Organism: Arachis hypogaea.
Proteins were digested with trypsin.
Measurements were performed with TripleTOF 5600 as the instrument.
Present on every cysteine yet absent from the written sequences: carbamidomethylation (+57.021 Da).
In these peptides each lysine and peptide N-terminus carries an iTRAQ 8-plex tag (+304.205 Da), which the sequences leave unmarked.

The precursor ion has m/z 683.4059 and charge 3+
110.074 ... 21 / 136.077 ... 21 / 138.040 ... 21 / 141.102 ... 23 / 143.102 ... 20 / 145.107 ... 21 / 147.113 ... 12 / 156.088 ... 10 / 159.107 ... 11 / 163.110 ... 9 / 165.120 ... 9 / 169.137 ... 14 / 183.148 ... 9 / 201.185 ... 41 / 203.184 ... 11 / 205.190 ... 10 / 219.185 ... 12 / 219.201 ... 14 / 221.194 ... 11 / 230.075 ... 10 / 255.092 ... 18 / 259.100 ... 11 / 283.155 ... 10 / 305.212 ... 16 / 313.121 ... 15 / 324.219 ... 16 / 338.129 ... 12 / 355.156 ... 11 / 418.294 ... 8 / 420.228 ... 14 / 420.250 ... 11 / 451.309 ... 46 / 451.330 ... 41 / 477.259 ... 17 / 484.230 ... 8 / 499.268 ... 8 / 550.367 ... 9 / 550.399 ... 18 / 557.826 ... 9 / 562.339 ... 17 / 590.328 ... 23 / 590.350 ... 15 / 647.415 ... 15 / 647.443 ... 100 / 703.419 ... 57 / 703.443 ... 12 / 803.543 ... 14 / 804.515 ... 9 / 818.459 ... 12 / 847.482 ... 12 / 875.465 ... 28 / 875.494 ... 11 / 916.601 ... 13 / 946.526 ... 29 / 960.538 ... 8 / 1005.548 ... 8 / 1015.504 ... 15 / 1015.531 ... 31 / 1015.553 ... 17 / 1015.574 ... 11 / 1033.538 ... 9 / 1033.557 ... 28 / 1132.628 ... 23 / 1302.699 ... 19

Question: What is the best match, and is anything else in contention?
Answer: DGLLN[+0.9840]GASVLGVPVK (confidence 0.99)

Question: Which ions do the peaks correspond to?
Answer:
647.443  y(3)+
703.419  b(4)+
1015.531  b(8)-H2O+
946.526  b(7)+
875.465  b(6)+
1132.628  b(9)+
1302.699  b(11)+
477.259  b(2)+
562.339  a(3)+
324.219  y(3)++
305.212  intact tag
590.350  b(3)+
803.543  y(5)+
916.601  y(6)+
847.482  a(6)+
818.459  b(5)+
1033.538  b(8)+
1005.548  a(8)+

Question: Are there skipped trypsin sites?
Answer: Zero missed sites.